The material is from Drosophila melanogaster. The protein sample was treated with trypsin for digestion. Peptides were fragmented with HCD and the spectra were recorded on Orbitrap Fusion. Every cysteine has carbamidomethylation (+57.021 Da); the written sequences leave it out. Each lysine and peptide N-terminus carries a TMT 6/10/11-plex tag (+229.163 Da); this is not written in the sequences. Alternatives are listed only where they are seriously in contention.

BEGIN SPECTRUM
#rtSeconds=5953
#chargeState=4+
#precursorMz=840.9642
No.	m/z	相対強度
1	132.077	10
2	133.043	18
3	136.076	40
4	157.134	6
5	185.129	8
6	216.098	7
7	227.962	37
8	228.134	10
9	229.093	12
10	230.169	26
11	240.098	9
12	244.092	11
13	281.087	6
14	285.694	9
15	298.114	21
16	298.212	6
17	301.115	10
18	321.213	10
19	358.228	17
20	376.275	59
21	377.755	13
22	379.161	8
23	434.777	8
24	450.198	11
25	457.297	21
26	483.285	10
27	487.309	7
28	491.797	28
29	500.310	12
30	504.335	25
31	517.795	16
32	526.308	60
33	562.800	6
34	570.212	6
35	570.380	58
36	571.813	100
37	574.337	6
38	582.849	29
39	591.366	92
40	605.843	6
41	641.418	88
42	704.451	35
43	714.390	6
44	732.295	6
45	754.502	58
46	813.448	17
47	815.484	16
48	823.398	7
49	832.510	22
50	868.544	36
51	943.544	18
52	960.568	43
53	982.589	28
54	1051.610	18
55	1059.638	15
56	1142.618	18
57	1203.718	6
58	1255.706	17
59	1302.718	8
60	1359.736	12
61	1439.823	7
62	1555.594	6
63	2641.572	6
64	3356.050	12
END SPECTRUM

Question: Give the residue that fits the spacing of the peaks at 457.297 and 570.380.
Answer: They sit 113.083 apart, and that matches leucine or isoleucine (L/I) (residue mass 113.084).

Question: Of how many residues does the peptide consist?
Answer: The peptide is 26 residues long.

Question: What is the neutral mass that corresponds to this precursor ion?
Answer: 3359.828 Da, the result of (m/z minus 1.00728) times 4.

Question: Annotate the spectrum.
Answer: {"133.043": "immonium C(cam)", "136.076": "immonium Y", "157.134": "internal IA-CO", "185.129": "internal IA", "216.098": "internal TN", "228.134": "internal LN", "229.093": "internal NN", "230.169": "tag ion", "244.092": "internal DQ", "298.212": "internal IAL", "301.115": "internal GDQ", "358.228": "b1", "376.275": "y1", "379.161": "internal YTN", "450.198": "internal YTNA", "457.297": "b2", "487.309": "y2-NH3", "504.335": "y2", "570.380": "b3", "574.337": "y3-NH3", "591.366": "y3", "641.418": "b4", "704.451": "y4", "754.502": "b5", "815.484": "y5-NH3", "832.510": "y5", "868.544": "b6", "943.544": "y6-NH3", "960.568": "y6", "982.589": "b7", "1059.638": "y7", "1142.618": "b8", "1255.706": "b9", "1302.718": "y9", "1359.736": "y10", "1439.823": "b11"}

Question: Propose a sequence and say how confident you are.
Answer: QVIALNNCLLALYTNAGDQVQQLSQK
Chance of being right: 99%
Could also be: none in contention

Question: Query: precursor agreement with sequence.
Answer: Compared with the calculated m/z (840.9642), the error amounts to 0.0 ppm.

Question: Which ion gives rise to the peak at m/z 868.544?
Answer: At m/z 868.544: b6, corresponding to the first 6 residues (QVIALN), charge 1+.